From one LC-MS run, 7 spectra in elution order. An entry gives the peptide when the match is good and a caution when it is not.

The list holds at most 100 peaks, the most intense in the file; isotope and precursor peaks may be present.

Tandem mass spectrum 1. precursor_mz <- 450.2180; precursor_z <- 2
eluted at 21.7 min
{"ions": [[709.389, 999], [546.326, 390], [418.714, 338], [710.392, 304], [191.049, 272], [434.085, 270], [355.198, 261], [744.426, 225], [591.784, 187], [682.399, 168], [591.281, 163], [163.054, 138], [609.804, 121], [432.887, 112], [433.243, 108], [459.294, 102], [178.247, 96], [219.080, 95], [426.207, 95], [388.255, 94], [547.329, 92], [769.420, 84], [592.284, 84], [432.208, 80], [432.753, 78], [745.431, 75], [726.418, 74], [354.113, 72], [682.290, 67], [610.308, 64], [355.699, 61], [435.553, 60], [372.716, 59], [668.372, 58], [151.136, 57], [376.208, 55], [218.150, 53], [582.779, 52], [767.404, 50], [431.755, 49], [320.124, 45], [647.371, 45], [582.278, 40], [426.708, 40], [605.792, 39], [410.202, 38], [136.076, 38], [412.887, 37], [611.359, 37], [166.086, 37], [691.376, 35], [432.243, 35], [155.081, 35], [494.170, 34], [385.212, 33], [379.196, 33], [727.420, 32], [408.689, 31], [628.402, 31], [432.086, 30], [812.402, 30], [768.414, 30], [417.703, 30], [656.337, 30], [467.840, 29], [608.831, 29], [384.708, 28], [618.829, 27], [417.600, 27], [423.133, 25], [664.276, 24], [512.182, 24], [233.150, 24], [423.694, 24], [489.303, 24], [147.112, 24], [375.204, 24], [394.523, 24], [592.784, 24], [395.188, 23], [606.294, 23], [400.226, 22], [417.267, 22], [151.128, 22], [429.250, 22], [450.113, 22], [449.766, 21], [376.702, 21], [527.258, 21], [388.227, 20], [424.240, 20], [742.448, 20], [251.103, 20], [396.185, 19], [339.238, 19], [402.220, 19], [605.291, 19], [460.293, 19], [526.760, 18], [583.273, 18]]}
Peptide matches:
* SCYSAGIAK [99%]
Formula: C38H62N10O13S
Theoretical neutral mass: 898.4219 Da
Matched intensity: 42%
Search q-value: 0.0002
Peak identities: y1 147.112, y2 218.150, y4 388.255, y5 459.294, y6 546.326, y7 709.389, y7++ 355.198, y8 812.402, b2 191.049, b3 354.113, b5 512.182, b7 682.290, y7-H2O 691.376, b4-H2O 423.133, b5-H2O 494.170, b7-H2O 664.276, a2 163.054, Imm-Y 136.076, y7++ iso1 355.699, y5 iso1 460.293, y6 iso1 547.329, y7 iso1 710.392
Another precursor seems to contribute: GPPGTGKTAL, 2+, precursor 449.75. Ions: b2 155.081, b5 410.202, y5 489.303, y7 647.371, y8 744.426, b9 767.404

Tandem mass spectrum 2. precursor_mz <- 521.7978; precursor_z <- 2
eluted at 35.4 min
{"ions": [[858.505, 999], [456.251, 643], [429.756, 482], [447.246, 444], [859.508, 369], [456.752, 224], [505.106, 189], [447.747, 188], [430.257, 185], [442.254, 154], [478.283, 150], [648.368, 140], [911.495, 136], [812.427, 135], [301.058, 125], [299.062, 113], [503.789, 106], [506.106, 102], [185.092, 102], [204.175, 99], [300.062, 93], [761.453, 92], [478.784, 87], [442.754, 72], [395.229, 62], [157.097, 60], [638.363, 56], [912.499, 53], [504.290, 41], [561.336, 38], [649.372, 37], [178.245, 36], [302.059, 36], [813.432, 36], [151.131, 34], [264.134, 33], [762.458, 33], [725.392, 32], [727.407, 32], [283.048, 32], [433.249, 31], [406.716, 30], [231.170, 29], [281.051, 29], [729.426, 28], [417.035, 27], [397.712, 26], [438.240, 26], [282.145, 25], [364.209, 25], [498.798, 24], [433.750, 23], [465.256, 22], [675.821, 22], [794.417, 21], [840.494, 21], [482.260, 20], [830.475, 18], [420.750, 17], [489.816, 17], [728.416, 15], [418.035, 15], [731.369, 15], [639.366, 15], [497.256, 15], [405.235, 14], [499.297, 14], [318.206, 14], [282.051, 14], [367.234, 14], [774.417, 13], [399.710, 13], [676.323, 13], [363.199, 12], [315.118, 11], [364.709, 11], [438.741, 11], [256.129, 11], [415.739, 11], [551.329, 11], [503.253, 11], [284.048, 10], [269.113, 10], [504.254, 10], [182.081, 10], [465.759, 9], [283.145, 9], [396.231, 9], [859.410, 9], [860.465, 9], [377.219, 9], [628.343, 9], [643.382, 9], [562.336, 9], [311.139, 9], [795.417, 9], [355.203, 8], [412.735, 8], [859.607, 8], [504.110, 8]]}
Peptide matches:
* SPPLSRSSVL [99%]
Formula: C45H79N13O15
Theoretical neutral mass: 1041.5819 Da
Matched intensity: 73%
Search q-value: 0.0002
Peak identities: y2 231.170, y3 318.206, y4 405.235, y5 561.336, y6 648.368, y7 761.453, y8 858.505, y8++ 429.756, y9++ 478.283, b2 185.092, b3 282.145, b4 395.229, b5 482.260, b6 638.363, b7 725.392, b7++ 363.199, b8 812.427, b8++ 406.716, b9 911.495, b9++ 456.251, y8-H2O 840.494, y8-H2O++ 420.750, b3-H2O 264.134, b4-H2O 377.219, b8-H2O 794.417, b8-H2O++ 397.712, b9-H2O++ 447.246, a2 157.097, a4 367.234, PPLSR internal 551.329, PLSRSS internal 628.343, b3 iso1 283.145, b4 iso1 396.231, y8++ iso1 430.257, b9-H2O++ iso1 447.747, b9++ iso1 456.752, y9++ iso1 478.784, y5 iso1 562.336, b6 iso1 639.366, y6 iso1 649.372, y7 iso1 762.458, b8-H2O iso1 795.417, b8 iso1 813.432, y8 iso1 859.508, b9 iso1 912.499

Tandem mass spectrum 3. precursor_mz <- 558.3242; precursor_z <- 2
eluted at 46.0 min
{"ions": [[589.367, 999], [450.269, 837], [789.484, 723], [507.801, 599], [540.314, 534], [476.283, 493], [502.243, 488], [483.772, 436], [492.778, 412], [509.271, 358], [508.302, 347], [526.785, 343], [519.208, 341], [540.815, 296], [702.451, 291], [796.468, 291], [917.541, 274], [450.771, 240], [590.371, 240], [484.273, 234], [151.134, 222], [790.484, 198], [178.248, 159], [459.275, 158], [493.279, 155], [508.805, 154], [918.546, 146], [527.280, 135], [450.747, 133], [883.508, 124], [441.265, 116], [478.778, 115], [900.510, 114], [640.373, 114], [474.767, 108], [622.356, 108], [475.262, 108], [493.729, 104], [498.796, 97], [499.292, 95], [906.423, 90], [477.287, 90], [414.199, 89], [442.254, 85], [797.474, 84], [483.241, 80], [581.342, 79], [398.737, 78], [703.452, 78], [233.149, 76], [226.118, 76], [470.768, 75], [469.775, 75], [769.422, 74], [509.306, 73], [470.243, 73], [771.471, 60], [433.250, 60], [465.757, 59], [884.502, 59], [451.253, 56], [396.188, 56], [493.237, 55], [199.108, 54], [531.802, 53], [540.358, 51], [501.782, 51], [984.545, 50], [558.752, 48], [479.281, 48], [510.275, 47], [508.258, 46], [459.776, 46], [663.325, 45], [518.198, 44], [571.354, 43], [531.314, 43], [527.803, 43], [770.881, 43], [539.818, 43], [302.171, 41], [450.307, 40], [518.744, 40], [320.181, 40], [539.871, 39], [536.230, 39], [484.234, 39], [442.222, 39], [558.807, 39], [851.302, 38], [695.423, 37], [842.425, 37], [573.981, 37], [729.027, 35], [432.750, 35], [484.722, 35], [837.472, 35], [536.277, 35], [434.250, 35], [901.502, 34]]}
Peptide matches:
* TPQSILRSTL [99%]
Formula: C48H86N14O16
Theoretical neutral mass: 1114.6346 Da
Matched intensity: 65%
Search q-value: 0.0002
Peak identities: y2 233.149, y3 320.181, y4 476.283, y5 589.367, y6 702.451, y7 789.484, y8 917.541, y8++ 459.275, y9++ 507.801, b2 199.108, b4 414.199, b5 527.280, b6 640.373, b7 796.468, b7++ 398.737, b8 883.508, b8++ 442.254, b9 984.545, b9++ 492.778, y3-H2O 302.171, y5-H2O 571.354, y7-H2O 771.471, y8-NH3 900.510, y8-H2O++ 450.269, y9-H2O++ 498.796, b4-H2O 396.188, b5-H2O 509.271, b6-H2O 622.356, b8-H2O++ 433.250, b9-H2O++ 483.772, PQ internal 226.118, PQSILR internal 695.423, y8-H2O++ iso1 450.771, y8++ iso1 459.776, y4 iso1 477.287, b9-H2O++ iso1 484.273, b9++ iso1 493.279, y9++ iso1 508.302, y9++ iso2 508.805, y9++ iso3 509.306, b5-H2O iso1 510.275, y5 iso1 590.371, y6 iso1 703.452, y7 iso1 790.484, b7 iso1 797.474, y8 iso1 918.546

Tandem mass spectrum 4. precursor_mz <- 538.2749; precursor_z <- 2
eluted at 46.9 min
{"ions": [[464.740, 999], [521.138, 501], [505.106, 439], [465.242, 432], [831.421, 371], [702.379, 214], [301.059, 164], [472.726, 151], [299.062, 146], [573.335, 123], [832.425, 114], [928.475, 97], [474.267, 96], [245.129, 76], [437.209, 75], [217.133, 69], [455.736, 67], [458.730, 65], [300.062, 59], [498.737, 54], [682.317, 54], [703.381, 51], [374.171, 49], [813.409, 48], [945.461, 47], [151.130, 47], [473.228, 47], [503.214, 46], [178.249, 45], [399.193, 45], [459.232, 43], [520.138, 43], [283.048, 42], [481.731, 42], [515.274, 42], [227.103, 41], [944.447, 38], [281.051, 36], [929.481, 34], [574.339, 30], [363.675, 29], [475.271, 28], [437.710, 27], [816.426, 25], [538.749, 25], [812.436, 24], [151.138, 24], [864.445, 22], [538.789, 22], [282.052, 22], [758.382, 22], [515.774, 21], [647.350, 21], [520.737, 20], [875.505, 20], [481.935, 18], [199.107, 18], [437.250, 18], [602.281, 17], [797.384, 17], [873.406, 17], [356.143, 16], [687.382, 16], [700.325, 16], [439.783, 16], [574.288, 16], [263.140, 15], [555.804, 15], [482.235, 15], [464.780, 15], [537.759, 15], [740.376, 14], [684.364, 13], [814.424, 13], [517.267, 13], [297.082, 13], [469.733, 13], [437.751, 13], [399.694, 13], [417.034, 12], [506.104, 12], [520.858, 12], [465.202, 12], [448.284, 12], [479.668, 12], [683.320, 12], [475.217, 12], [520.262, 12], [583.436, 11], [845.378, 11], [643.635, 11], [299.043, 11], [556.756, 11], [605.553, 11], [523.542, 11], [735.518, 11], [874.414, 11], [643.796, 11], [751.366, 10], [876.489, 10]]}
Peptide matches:
* FPEEVRDAL [99%]
Formula: C48H74N12O16
Theoretical neutral mass: 1074.5346 Da
Matched intensity: 57%
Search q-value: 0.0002
Peak identities: y4 474.267, y5 573.335, y6 702.379, y7 831.421, y8 928.475, y8++ 464.740, b2 245.129, b3 374.171, b4 503.214, b5 602.281, b6 758.382, b7 873.406, b7++ 437.209, b8 944.447, b8++ 472.726, y6-H2O 684.364, y7-H2O 813.409, y8-H2O++ 455.736, b6-H2O 740.376, a2 217.133, a4 475.217, a5 574.288, PE-CO internal 199.107, PE internal 227.103, PEE internal 356.143, b7++ iso1 437.710, y8++ iso1 465.242, b8++ iso1 473.228, y4 iso1 475.271, y5 iso1 574.339, y6 iso1 703.381, y7 iso1 832.425, b7 iso1 874.414, y8 iso1 929.481

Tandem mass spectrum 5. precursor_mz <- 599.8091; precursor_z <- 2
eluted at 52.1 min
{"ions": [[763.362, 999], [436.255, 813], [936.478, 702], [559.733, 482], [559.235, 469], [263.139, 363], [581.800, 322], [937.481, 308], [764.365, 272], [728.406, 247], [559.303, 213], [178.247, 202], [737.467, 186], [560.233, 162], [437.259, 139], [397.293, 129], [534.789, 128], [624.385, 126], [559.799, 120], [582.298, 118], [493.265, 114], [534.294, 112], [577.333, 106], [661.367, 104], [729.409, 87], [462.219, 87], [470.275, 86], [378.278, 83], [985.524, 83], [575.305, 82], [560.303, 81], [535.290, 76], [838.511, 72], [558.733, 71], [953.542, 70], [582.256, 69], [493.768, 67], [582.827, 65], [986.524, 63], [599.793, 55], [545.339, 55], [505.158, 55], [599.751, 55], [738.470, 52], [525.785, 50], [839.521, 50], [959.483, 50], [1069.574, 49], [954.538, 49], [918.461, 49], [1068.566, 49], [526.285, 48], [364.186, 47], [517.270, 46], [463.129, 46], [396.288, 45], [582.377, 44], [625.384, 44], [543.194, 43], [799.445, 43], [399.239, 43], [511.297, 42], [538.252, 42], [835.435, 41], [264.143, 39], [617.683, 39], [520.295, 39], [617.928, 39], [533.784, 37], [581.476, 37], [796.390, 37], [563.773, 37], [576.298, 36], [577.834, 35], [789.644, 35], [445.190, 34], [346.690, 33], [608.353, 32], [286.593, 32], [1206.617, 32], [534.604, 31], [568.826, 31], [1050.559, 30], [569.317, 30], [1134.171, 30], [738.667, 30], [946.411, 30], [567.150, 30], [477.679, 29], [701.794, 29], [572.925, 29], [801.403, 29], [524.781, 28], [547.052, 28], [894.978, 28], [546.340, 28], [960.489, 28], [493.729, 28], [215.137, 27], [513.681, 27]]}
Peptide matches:
* APAPVPQSSTPF [90%]
Formula: C55H83N13O17
Theoretical neutral mass: 1197.6030 Da
Matched intensity: 38%
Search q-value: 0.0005
Peak identities: y2 263.139, y3 364.186, y5 538.252, y7 763.362, y9 959.483, b5 436.255, b7 661.367, b9 835.435, b10 936.478, b10-H2O 918.461, y2 iso1 264.143, b5 iso1 437.259, y7 iso1 764.365, b10 iso1 937.481, y9 iso1 960.489
Another precursor seems to contribute: SPRGIILTDNL, 2+, precursor 599.84. Ions: y4 462.219, b5 511.297, y5 575.305, b6 624.385, b7 737.467, b8 838.511, b9 953.542

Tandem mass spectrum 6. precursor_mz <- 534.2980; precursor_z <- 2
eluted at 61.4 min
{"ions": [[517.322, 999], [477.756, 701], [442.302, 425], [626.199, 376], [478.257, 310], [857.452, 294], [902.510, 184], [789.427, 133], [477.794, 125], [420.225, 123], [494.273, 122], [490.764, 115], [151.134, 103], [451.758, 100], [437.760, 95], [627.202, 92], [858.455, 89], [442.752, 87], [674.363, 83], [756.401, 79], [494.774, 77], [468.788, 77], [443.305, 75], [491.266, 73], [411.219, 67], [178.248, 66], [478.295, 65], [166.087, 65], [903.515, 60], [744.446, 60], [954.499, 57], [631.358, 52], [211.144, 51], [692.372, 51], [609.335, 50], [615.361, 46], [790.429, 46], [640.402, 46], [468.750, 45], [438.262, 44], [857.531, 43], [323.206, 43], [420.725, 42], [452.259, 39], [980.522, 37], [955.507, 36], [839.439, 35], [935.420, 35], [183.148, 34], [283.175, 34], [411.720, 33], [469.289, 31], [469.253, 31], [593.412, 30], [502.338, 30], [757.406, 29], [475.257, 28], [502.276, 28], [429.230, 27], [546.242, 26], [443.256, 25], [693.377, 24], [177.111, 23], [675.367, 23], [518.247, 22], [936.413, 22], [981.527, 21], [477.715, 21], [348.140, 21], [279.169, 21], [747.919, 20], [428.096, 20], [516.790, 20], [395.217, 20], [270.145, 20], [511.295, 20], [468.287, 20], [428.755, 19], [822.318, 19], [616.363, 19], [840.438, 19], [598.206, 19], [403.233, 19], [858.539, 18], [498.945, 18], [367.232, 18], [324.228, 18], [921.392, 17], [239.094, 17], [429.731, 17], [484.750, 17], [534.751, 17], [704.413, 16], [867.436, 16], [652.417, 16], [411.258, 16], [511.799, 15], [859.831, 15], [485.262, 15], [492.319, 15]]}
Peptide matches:
* LPTFRSSLF [99%]
Formula: C51H78N12O13
Theoretical neutral mass: 1066.5811 Da
Matched intensity: 41%
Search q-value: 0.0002
Peak identities: y1 166.087, y2 279.169, y5 609.335, y6 756.401, y7 857.452, y7++ 429.230, y8 954.499, y8++ 477.756, b2 211.144, b5 615.361, b7 789.427, b7++ 395.217, b8 902.510, b8++ 451.758, y7-H2O 839.439, y7-H2O++ 420.225, y8-H2O++ 468.750, b8-H2O++ 442.752, a2 183.148, PTFR internal 502.276, y7-H2O++ iso1 420.725, y7++ iso1 429.731, b8-H2O++ iso1 443.256, b8++ iso1 452.259, y8-H2O++ iso1 469.253, y8++ iso1 478.257, b5 iso1 616.363, y6 iso1 757.406, b7 iso1 790.429, y7-H2O iso1 840.438, y7 iso1 858.455, b8 iso1 903.515, y8 iso1 955.507

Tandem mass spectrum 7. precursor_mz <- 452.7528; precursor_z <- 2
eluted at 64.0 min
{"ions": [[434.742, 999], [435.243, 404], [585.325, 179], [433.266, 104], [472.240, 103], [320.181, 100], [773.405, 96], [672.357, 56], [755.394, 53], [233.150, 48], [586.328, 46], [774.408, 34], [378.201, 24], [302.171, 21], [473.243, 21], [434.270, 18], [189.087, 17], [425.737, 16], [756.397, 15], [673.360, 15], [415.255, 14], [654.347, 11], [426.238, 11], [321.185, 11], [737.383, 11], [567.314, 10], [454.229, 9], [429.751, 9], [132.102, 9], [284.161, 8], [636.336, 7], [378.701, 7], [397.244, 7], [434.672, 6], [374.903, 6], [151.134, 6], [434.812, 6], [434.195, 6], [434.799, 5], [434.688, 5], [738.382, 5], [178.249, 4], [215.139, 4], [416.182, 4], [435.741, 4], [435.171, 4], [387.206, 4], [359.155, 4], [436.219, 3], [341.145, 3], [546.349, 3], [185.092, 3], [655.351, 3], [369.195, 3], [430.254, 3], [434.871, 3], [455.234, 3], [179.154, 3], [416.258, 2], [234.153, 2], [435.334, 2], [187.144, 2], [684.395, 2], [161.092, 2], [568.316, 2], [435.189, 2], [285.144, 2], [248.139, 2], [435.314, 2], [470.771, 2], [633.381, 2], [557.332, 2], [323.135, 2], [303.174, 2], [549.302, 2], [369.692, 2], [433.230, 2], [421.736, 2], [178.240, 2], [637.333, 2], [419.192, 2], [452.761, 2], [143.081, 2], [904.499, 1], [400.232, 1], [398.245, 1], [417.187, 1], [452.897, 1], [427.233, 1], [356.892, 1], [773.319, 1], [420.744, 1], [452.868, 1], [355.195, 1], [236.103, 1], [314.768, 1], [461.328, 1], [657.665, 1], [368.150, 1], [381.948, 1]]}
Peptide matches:
* KEDVISTL [75%]
* QETLLSTI [5%]
* something else [20%]
Different peptides fit this precursor.
Peak identities for the first candidate: y1 132.102, y2 233.150, y3 320.181, y4 433.266, b4 472.240, b5 585.325, b6 672.357, b7 773.405, b7++ 387.206, y2-H2O 215.139, y3-H2O 302.171, y4-H2O 415.255, b5-H2O 567.314, b5-H2O++ 284.161, b6-H2O 654.347, b7-H2O 755.394, b7-H2O++ 378.201, a5 557.332, prec 904.499, ST-CO internal 161.092, ST internal 189.087, y2 iso1 234.153, y3-H2O iso1 303.174, y3 iso1 321.185, b7-H2O++ iso1 378.701, y4-H2O iso1 416.258, y4 iso1 434.270, b4 iso1 473.243, b5-H2O iso1 568.316, b5 iso1 586.328, b6-H2O iso1 655.351, b6 iso1 673.360, b7-H2O iso1 756.397, b7 iso1 774.408

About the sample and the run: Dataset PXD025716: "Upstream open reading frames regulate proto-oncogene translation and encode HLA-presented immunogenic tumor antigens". The biological source of the sample is Homo sapiens. The sample: material: CD34-enriched hematopoietic progenitor cells from mobilized blood; clinical group: benign (no hematological malignancy); extract: HLA class I peptides (W6/32 immunoaffinity); method: nano-LC-MS/MS, Orbitrap Fusion Lumos, CID, positive. Keep in mind that nobody digested this sample with a protease before measuring it. The spectra were recorded with CID fragmentation.